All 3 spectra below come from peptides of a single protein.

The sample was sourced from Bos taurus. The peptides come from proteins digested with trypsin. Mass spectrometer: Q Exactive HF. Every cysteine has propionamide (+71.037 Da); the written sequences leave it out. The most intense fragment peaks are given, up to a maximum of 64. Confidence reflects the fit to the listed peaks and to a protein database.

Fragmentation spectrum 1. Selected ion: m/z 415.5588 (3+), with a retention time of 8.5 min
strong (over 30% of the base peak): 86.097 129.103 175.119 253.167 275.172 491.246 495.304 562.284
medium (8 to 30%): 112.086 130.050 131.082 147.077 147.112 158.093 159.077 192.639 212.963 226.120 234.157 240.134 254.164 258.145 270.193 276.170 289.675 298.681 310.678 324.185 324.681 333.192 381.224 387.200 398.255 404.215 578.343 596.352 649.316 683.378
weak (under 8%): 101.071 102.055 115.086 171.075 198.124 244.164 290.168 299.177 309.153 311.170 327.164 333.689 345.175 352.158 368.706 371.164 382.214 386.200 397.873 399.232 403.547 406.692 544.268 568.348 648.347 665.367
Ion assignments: 491.246 y4, 253.167 b2-NH3, 86.097 immonium L/I, 275.172 y2, 562.284 y5, 495.304 b4, 175.119 b3-H2O²⁺, 270.193 b2, 147.077 y1, 333.192 b6-H2O²⁺, 404.215 y3, 578.343 b5-H2O, 649.316 y6, 289.675 b5-H2O²⁺, 130.050 y1-NH3, 596.352 b5, 298.681 b5²⁺, 131.082 internal SA-CO, 258.145 y2-NH3, 226.120 internal PQ, 159.077 internal SA, 112.086 immonium R-NH3, 683.378 b6, 101.071 immonium Q, 345.175 internal SEK, 386.200 y3-H2O, 102.055 immonium E, 544.268 y5-H2O, 290.168 b5-NH3²⁺, 368.706 b7-H2O²⁺, 198.124 internal PQ-CO
Best hit: IRPQTSASEKQ
Match confidence: 0.99

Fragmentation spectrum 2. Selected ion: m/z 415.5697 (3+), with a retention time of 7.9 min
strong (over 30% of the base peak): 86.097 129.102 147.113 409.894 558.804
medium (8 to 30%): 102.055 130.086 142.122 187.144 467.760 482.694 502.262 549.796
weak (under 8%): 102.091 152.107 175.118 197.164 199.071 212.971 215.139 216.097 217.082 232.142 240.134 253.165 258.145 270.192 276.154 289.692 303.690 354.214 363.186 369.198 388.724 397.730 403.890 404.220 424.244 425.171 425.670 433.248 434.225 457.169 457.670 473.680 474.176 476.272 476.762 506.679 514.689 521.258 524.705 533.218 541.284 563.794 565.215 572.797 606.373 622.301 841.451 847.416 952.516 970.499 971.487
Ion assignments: 558.804 y10²⁺, 409.894 p-NH3³⁺, 86.097 immonium L/I, 129.102 y1-H2O, 147.113 y1, 502.262 y9²⁺, 130.086 y1-NH3, 102.055 immonium E, 549.796 b10²⁺, 521.258 y5, 363.186 y3, 258.145 y2-H2O, 476.762 b9-NH3²⁺, 434.225 y4, 397.730 b7-NH3²⁺, 433.248 b8-NH3²⁺, 303.690 b5-NH3²⁺, 622.301 y6, 541.284 b10-NH3²⁺, 276.154 y2, 847.416 y8, 476.272 b9-H2O²⁺, 354.214 b6-NH3²⁺, 199.071 internal SE-H2O, 270.192 internal IR, 952.516 b9-NH3, 217.082 internal SE, 606.373 b5-NH3
Best hit: KIRPQTSASEK
Match confidence: 0.99

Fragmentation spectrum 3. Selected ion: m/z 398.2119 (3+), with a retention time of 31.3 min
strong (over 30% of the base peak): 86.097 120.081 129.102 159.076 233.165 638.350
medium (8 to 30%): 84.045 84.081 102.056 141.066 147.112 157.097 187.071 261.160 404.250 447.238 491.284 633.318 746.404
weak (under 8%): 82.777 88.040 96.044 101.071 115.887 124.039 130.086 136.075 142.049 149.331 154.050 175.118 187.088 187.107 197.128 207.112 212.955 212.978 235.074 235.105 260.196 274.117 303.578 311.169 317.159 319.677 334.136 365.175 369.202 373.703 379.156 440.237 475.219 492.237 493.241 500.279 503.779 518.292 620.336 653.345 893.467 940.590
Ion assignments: 129.102 y1-H2O, 86.097 immonium L/I, 120.081 immonium F, 159.076 a2, 633.318 y5, 187.071 b2, 746.404 y6, 447.238 y7²⁺, 84.045 immonium E-H2O, 84.081 immonium K-NH3, 147.112 y1, 102.056 immonium E, 893.467 y7, 373.703 y6²⁺, 518.292 y4, 503.779 y8²⁺, 130.086 y1-NH3, 317.159 y5²⁺, 500.279 y4-H2O, 88.040 immonium D
Best hit: GEIFLDENKK
Match confidence: 0.99

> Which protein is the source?
Peroxiredoxin-like 2A (PRXL2A, Q3ZBK2).

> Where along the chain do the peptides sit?
GEIFLDENKK (119-128), KIRPQTSASEK (207-217), IRPQTSASEKQ (208-218).

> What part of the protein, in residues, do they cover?
Covered: 22 of 218 residues = 10%.